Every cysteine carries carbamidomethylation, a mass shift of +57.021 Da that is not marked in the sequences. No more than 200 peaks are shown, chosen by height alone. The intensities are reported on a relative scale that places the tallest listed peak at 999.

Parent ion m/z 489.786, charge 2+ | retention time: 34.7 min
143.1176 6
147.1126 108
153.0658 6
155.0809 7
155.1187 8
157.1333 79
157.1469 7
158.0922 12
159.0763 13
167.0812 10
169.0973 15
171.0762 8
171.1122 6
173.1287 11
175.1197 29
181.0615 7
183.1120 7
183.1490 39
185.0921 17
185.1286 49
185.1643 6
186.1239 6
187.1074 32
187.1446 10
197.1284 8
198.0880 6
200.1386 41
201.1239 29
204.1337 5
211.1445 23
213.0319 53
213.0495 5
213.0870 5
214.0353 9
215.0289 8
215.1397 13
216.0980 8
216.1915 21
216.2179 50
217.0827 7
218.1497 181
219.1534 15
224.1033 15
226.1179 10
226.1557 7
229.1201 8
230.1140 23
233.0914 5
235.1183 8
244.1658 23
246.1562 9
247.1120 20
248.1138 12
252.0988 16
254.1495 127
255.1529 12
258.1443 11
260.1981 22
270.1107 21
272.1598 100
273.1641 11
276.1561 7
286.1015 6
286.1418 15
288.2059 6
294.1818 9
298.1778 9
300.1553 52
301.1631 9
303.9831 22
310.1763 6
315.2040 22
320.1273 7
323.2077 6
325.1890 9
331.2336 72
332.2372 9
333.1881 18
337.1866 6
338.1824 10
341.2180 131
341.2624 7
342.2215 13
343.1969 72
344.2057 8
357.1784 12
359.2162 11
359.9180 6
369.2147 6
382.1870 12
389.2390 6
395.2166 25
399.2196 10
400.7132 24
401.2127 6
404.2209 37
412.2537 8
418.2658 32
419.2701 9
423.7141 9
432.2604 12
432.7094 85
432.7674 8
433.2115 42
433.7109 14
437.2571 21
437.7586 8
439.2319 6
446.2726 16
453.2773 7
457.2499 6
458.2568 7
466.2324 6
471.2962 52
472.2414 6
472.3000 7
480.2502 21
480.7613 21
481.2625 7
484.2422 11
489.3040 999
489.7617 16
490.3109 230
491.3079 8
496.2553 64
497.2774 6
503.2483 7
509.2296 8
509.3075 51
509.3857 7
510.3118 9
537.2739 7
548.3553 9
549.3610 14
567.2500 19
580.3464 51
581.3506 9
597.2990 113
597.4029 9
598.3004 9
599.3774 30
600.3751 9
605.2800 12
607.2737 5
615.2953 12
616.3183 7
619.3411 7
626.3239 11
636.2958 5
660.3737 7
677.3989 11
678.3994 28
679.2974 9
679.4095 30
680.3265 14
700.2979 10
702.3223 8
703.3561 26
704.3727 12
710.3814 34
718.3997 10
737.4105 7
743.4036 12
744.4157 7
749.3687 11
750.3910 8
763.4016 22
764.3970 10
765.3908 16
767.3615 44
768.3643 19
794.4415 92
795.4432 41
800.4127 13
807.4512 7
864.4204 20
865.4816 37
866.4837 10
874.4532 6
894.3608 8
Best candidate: LADVAPAPPK (0.99)
Chemical formula: C45H75N11O13 | Calculated monoisotopic mass: 977.5546 Da | Share of listed intensity explained: 20% | Source protein: Histone-lysine N-methyltransferase 2B (KMT2B, E1BKN0) | Protein positions: 166-175 | Species: Bos taurus | Order not shown by the fragments: none
What each peak is: 147.11 = y1, 157.13 = a2, 185.13 = b2, 226.16 = y2-H2O, 244.17 = y2, 272.16 = a3, 273.16 = a3 isotope, 286.14 = int ADV, 300.16 = b3, 323.21 = y3-H2O, 337.19 = int APAP, 341.22 = y3, 342.22 = y3 isotope, 357.18 = int ADVA, 399.22 = b4, 412.25 = y4, 509.31 = y5, 510.31 = y5 isotope, 580.35 = y6, 581.35 = y6 isotope, 679.41 = y7, 794.44 = y8, 795.44 = y8 isotope, 865.48 = y9, 866.48 = y9 isotope
Probable second peptide in the scan: DGPLTGTYR [z=2] - 175.12 = y1, 270.11 = b3, 338.18 = y2, 439.23 = y3, 484.24 = b5, 597.30 = y5, 710.38 = y6

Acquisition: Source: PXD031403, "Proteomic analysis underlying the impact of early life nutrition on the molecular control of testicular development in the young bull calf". Species: Bos taurus. The sample: material: testes parenchyma. Protease for the digest: trypsin. Instrument: Q Exactive (fragmentation by HCD).